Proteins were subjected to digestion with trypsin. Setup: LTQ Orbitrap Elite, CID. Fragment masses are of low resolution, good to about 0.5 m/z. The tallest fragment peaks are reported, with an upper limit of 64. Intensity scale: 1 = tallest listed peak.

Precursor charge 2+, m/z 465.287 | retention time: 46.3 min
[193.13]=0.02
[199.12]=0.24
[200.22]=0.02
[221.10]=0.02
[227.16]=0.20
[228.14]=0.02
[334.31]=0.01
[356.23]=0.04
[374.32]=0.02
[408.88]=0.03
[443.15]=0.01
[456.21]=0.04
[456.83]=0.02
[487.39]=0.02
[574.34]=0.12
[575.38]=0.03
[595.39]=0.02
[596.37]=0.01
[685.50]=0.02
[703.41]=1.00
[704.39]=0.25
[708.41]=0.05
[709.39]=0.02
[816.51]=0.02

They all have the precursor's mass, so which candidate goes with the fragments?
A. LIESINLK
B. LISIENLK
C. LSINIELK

Pick A, LIESINLK.

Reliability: 99%
Assignments:
y6 703.41
y6 isotope 704.39
a2 199.12
b2 227.16
y5 574.34
prec-H2O 2+ 456.21
y5 isotope 575.38
y7 2+ 408.88
y7 816.51
y4 487.39
y3 374.32